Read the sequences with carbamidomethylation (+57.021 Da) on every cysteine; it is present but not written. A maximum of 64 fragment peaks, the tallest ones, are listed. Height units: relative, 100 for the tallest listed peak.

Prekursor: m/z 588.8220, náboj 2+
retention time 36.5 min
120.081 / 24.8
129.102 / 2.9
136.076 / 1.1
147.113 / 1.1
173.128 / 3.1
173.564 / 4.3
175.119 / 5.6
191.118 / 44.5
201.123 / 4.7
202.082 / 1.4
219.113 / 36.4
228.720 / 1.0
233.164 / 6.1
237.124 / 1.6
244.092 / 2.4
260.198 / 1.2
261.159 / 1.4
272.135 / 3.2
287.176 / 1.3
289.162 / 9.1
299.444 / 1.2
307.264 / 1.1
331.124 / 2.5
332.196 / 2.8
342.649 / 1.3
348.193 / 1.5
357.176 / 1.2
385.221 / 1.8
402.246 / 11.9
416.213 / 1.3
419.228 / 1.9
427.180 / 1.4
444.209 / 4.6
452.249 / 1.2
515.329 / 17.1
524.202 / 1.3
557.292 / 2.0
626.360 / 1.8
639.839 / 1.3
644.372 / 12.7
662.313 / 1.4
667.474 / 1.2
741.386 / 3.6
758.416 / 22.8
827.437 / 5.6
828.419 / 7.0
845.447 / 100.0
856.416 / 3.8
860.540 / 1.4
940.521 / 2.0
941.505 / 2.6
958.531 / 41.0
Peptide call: AFISNELLNR
Confidence: very high
Other candidates: none in contention
Modifications: none
Molecular formula: C52H85N15O16
Theoretical neutral mass: 1175.6299 Da
Mass error: -0.4 ppm
Matched intensity: 92%
Backbone bonds with an ion: 8 of 9
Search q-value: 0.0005
Neutral mass: 1175.629 Da
Residues whose order the peaks leave open: A1-F2
Annotation:
120.081: imm. F
173.128: int(IS-CO)
175.119: y1
191.118: a2
201.123: int(IS)
202.082: int(SN)
219.113: b2
233.164: int(FI-CO)
244.092: int(NE)
261.159: int(FI)
272.135: y2-NH3
289.162: y2
331.124: int(SNE)
332.196: b3
348.193: int(FIS)
357.176: int(NEL)
385.221: y3-NH3
402.246: y3
419.228: b4
444.209: int(ISNE)
515.329: y4
626.360: y5-H2O
644.372: y5
662.313: b6
741.386: y6-NH3
758.416: y6
827.437: y7-H2O
828.419: y7-NH3
845.447: y7
940.521: y8-H2O
941.505: y8-NH3
958.531: y8

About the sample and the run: The proteins underwent trypsin digestion. Measured on Orbitrap Fusion.